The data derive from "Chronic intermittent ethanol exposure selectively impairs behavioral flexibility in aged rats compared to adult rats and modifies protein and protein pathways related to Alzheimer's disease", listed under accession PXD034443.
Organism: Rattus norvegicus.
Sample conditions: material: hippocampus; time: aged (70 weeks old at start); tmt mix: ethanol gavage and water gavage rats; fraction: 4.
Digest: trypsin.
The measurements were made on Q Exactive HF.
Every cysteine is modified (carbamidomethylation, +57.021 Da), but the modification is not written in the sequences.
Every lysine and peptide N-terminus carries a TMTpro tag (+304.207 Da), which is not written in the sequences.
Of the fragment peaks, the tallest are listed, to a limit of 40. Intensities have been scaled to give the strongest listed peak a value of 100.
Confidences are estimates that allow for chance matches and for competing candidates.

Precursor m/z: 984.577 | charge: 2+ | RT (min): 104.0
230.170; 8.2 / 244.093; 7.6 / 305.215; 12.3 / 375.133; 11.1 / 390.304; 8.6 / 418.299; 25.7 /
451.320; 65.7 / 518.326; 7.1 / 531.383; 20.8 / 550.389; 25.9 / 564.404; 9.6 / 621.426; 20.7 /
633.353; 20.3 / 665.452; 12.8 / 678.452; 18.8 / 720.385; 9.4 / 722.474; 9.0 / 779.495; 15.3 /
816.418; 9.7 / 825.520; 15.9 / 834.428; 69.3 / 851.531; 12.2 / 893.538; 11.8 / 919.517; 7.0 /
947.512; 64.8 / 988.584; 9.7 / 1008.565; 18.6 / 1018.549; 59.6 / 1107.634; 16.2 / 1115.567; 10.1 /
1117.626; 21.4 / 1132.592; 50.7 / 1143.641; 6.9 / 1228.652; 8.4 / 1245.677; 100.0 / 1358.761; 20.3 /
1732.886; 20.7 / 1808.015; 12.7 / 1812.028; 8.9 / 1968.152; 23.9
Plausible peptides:
  LIFFYEWTIK (almost certain, 99%)
Modified residues: only the fixed ones
Elemental formula: C87[13C]14H148N14[15N]4O21
Backbone bonds with an ion: 9 of 9
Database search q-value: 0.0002
Order taken from the database: none
Identified fragments: y1 451.32; b1 418.30; prec 1968.15; b6 1117.63; b2 531.38; b3 678.45; b4 825.52; y3 665.45; intact tag 305.22; y4 851.53; b5 988.58; y2 564.40; a1 390.30; y6 1143.64